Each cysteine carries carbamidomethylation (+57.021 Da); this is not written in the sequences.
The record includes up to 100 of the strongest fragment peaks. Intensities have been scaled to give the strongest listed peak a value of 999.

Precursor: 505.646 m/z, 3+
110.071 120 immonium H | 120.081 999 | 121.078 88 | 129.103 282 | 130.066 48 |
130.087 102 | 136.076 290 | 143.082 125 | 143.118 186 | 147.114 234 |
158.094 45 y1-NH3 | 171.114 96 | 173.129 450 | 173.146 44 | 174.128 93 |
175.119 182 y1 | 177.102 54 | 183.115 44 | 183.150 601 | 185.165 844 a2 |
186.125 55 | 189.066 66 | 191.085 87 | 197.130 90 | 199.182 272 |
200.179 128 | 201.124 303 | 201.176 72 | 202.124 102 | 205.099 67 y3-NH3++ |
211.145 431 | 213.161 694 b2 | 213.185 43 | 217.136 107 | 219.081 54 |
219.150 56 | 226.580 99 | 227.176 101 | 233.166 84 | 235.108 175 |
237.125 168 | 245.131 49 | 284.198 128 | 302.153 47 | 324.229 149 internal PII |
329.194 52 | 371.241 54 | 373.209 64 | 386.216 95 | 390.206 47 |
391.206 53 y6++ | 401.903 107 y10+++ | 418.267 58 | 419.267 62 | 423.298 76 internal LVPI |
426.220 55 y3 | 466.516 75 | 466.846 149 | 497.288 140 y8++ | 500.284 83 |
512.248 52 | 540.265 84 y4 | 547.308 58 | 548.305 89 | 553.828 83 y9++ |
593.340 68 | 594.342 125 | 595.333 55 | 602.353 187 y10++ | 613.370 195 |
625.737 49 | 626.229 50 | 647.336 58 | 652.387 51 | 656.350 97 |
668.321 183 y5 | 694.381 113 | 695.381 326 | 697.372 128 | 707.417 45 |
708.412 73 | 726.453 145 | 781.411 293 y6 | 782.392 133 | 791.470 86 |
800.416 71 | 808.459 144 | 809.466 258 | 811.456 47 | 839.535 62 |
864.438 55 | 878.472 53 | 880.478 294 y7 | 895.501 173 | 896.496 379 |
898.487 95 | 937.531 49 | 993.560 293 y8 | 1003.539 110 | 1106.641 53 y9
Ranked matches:
- VLVPIIVLQNHNR [firm]
PTMs: none
Calculated monoisotopic mass: 1513.9093 Da

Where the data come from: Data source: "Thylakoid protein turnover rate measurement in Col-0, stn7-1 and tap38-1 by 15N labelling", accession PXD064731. Organism: Arabidopsis thaliana. Recorded for this sample: strain: Col-0; genotype: wild type; treatment: 15N metabolic labelling. Peptides were generated by digestion with trypsin. For these measurements the instrument was Orbitrap Exploris 240 and fragmentation was done by HCD.